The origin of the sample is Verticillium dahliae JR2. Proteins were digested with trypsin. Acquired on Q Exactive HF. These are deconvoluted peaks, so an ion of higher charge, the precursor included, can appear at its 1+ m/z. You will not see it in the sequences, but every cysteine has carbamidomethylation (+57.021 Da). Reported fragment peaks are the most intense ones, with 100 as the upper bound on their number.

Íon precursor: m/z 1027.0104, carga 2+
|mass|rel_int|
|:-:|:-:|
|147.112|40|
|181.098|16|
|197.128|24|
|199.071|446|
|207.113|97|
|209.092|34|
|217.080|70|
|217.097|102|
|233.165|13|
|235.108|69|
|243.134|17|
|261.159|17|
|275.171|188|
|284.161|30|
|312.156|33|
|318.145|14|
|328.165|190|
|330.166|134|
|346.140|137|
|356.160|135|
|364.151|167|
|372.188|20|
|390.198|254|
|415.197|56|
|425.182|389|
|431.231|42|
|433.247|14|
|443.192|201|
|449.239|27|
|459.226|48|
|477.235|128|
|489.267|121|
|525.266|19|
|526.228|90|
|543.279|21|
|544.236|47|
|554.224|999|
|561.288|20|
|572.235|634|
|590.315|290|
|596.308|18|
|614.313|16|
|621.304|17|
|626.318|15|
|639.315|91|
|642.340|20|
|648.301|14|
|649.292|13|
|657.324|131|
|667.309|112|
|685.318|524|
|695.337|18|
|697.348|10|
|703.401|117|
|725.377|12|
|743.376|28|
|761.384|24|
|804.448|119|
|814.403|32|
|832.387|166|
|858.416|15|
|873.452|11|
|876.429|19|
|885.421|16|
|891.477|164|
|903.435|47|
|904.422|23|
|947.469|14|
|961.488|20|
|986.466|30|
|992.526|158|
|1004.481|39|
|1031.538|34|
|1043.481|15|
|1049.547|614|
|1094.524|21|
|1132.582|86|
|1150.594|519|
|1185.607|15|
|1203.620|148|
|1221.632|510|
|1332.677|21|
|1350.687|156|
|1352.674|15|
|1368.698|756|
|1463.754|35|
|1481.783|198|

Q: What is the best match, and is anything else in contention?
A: [Gln->pyro-Glu]-QPFSEIFATGTSTLTVDGAK
Confidence: confident, 99%
Close rivals: none found

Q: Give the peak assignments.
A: 147.112 y_1; 275.171 y_3; 390.198 y_4; 489.267 y_5; 590.315 y_6; 703.401 y_7; 804.448 y_8; 891.477 y_9; 992.526 y_10; 1049.547 y_11; 1150.594 y_12; 1221.632 y_13; 1368.698 y_14; 1481.783 y_15; 209.092 b_2; 356.160 b_3; 443.192 b_4; 572.235 b_5; 685.318 b_6; 832.387 b_7; 1004.481 b_9; 372.188 y_4-H2O; 1031.538 y_11-H2O; 1132.582 y_12-H2O; 1203.620 y_13-H2O; 1350.687 y_14-H2O; 425.182 b_4-H2O; 554.224 b_5-H2O; 667.309 b_6-H2O; 885.421 b_8-H2O; 986.466 b_9-H2O; 1043.481 b_10-H2O; 181.098 a_2; 328.165 a_3; 415.197 a_4; 544.236 a_5; 657.324 a_6; 199.071 int SE-H2O; 207.113 int FS-CO; 217.080 int SE; 217.097 int FS-H2O; 233.165 int IF-CO; 235.108 int FS; 243.134 int EI; 261.159 int IF; 312.156 int SEI-H2O; 330.166 int SEI; 346.140 int FSE-H2O; 364.151 int FSE; 433.247 int IFAT; 477.235 int FSEI

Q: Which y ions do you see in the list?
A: y1, y3, y4, y5, y6, y7, y8, y9, y10, y11, y12, y13, y14 and y15.